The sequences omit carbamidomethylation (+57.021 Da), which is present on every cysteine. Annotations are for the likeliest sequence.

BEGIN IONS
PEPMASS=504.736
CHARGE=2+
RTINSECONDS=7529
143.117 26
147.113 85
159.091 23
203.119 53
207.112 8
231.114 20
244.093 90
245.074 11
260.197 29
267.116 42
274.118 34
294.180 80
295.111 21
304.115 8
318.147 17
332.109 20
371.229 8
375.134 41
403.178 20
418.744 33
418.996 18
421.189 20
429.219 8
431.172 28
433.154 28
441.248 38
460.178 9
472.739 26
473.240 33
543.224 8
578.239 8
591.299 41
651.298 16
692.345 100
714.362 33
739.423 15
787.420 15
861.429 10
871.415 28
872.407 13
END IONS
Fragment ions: y1+ +K = 147.113, y2+ +F = 294.180, y3+ +F = 441.248, y5+ +SW = 714.362, y6+ +F = 861.429, b2+ +M(ox)F = 295.111, b2-CH4SO+ = 231.114, b3-CH4SO+ = 318.147, a2+ = 267.116, precursor-CH4SO++ = 472.739, internal FSW-H2O = 403.178, internal FSW = 421.189, immonium W = 159.091
Top hit: M(ox)FSWFFK - high
Molecular formula: C52H65N9O10S
Calculated mass: 1007.4575 Da
Backbone bonds with an ion: 5 of 6
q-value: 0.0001
Observed mass: 1007.457 Da
Order not shown by the fragments: S3-W4

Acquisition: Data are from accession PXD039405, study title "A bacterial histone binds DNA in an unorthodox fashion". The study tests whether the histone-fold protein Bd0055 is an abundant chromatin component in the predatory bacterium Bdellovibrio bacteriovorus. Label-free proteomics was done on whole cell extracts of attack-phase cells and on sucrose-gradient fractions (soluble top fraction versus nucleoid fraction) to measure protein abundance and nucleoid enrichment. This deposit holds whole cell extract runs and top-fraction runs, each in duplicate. Sample details: organism: Bdellovibrio bacteriovorus; material: cells; extract: whole cell extract; method: Q Exactive, HCD, 120 min gradient. Protein cleavage by trypsin. Fragmented by HCD.